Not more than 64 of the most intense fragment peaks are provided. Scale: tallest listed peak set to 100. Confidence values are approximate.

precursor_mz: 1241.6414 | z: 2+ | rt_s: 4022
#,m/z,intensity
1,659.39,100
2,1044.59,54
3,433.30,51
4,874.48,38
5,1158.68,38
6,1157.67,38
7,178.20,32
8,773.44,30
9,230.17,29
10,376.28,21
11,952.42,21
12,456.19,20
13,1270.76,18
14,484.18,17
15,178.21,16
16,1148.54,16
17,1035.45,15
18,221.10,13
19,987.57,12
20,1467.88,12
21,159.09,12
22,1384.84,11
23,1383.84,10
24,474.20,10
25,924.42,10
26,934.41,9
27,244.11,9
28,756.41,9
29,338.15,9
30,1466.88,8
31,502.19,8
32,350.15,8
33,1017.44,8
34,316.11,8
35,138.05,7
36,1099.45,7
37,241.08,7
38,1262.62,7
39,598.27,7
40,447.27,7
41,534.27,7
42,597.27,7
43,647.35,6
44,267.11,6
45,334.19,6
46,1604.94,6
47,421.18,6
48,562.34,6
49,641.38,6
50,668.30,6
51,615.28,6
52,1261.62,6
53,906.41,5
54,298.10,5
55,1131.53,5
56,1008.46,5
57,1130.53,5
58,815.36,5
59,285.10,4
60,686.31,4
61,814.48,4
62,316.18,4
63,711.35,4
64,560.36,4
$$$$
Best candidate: EEGWLAEHM[Oxidation]LILGITNPEGK[TMT6plex] (almost certain, 99%)
Mods: oxidation on M9 and a TMT 6/10/11-plex tag on K20
Chemical formula: C108[13C]4H177N26[15N]O34S
Monoisotopic mass: 2481.2777 Da
Mass error: -3.8 ppm
Cleavages seen: 17 of 19
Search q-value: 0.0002
Species: Mus musculus
Precursor neutral mass: 2481.268 Da
Fragment ions:
- 159.09: Imm-W
- 230.17: tag ion
- 241.08: b2-H2O
- 244.11: int GW
- 267.11: int EH
- 285.10: int HM[Oxidation]
- 298.10: b3-H2O
- 316.11: b3
- 338.15: int AEH
- 376.28: y1
- 433.30: y2
- 474.20: a4
- 484.18: b4-H2O
- 502.19: b4
- 562.34: y3
- 597.27: b5-H2O
- 615.28: b5
- 641.38: y4-H2O
- 659.39: y4
- 668.30: b6-H2O
- 686.31: b6
- 756.41: y5-NH3
- 773.44: y5
- 815.36: b7
- 874.48: y6
- 924.42: a8
- 934.41: b8-H2O
- 952.42: b8
- 987.57: y7
- 1035.45: b9-CH4SO
- 1044.59: y8
- 1099.45: b9
- 1148.54: b10-CH4SO
- 1157.67: y9
- 1158.68: y9 isotope
- 1261.62: b11-CH4SO
- 1262.62: b11-CH4SO isotope
- 1270.76: y10
- 1383.84: y11
- 1384.84: y11 isotope
- 1466.88: y12-CH4SO
- 1467.88: y12-CH4SO isotope

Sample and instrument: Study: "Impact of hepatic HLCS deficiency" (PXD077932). Species of origin: Mus musculus. Sample details: run type: fraction series; material: liver; genotype: Hlcs floxed; time: 24 h fasted; tmt mix: eGFP-injected control and iCre-injected Hlcs liver knockout; fraction: 14. Proteolytic enzyme: trypsin. Instrument: Orbitrap Fusion Lumos; fragmentation: HCD.